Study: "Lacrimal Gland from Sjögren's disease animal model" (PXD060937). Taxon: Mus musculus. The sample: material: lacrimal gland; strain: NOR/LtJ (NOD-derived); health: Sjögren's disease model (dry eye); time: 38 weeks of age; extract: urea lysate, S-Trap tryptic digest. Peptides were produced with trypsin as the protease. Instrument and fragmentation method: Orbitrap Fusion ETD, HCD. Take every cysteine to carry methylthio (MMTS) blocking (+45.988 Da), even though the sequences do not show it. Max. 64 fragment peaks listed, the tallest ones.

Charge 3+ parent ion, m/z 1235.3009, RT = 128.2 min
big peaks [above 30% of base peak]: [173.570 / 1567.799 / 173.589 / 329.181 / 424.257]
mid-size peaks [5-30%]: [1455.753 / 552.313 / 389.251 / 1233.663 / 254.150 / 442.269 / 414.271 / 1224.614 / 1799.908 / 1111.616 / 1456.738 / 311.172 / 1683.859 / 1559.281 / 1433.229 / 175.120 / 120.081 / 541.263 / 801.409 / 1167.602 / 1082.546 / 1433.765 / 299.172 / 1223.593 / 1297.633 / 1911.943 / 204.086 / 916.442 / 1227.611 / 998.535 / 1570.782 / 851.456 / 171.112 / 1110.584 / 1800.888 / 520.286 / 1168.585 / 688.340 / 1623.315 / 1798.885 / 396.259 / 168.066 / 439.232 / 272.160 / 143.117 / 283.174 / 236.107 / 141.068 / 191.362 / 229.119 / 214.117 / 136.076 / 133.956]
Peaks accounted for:
ion	m/z
imm. F	120.081
b2-H2O	141.068
internal-IG-CO	143.117
internal-IG	171.112
y1	175.120
internal-IN(deam)	229.119
b3-H2O	254.150
b3	272.160
internal-GLQ	299.172
b4-H2O	311.172
b4	329.181
y3	389.251
a5	414.271
b5-H2O	424.257
b5	442.269
internal-PGDSAL	541.263
b6-H2O	552.313
y7	851.456
y8	998.535
b12	1110.584
y9	1111.616
y20++	1167.602
y25++	1433.229
y12	1455.753
y28-NH3++	1559.281
y28++	1567.799
y13	1570.782
y29-NH3++	1623.315
y14	1683.859
y15	1798.885
y16	1911.943
Proposed peptides:
1. GTIGLQPGDSALFIN(deam)GLHIDLDTQDIFSLFDTLR (confidence 0.90)
Precursor mass error: +0.7 ppm
Backbone bonds with an ion: 17 of 33
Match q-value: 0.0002
Protein match: UDP-glucose:glycoprotein glucosyltransferase 1 (Uggt1, Q6P5E4)
Protein positions: 382-415
Organism: Mus musculus
Residues whose order the peaks leave open: G1-I3, P7-D9, S10-L12, F13-I14, N15-H18, T23-D25, S28-D31, T32-L33